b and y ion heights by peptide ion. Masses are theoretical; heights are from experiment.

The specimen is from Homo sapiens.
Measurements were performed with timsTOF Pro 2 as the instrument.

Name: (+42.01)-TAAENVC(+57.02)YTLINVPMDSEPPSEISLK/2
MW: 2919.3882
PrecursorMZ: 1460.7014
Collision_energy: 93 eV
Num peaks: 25
215.103 373 b(2)
286.140 193 b(3)
347.229 513 y(3)
415.182 686 b(4)
460.313 460 y(4)
529.225 380 b(5)
589.356 146 y(5)
628.294 932 b(6)
676.388 313 y(6)
773.440 366 y(7)
788.324 333 b(7)
870.493 999 y(8)
951.388 413 b(8)
999.536 320 y(9)
1052.435 340 b(9)
1165.519 213 b(10)
1201.595 60 y(11)
1278.604 140 b(11)
1429.688 253 y(13)
1491.715 360 b(13)
1528.756 146 y(14)
1642.799 313 y(15)
1755.883 286 y(16)
1868.967 280 y(17)
1970.015 280 y(18)

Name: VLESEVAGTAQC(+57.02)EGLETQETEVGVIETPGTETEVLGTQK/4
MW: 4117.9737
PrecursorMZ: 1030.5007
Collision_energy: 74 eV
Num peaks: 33
213.160 580 b(2)
275.171 312 y(2)
342.202 696 b(3)
376.219 589 y(3)
429.234 321 b(4)
433.241 482 y(4)
546.325 669 y(5)
553.290 428 y(10)²⁺
558.277 705 b(5)
630.328 437 y(12)²⁺
645.393 428 y(6)
657.345 500 b(6)
680.851 500 y(13)²⁺
728.383 999 b(7)
745.373 401 y(14)²⁺
774.436 214 y(7)
785.404 250 b(8)
875.483 277 y(8)
886.452 482 b(9)
957.489 384 b(10)
1004.526 384 y(9)
1085.547 392 b(11)
1105.573 366 y(10)
1162.595 170 y(11)
1245.578 214 b(12)
1259.648 856 y(12)
1360.695 419 y(13)
1431.642 161 b(14)
1489.738 490 y(14)
1602.822 268 y(15)
1673.769 170 b(16)
1731.825 89 y(33)²⁺
1774.816 437 b(17)

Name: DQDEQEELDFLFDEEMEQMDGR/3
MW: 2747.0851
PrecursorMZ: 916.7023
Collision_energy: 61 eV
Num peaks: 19
232.140 773 y(2)
347.167 468 y(3)
359.120 414 b(3)
478.208 500 y(4)
488.162 382 b(4)
606.266 749 y(5)
616.221 242 b(5)
735.309 539 y(6)
745.263 297 b(6)
866.349 999 y(7)
874.306 398 b(7)
987.390 453 b(8)
995.392 328 y(8)
1102.417 320 b(9)
1124.435 351 y(9)
1239.462 390 y(10)
1249.485 406 b(10)
1386.530 195 y(11)
1509.638 343 b(12)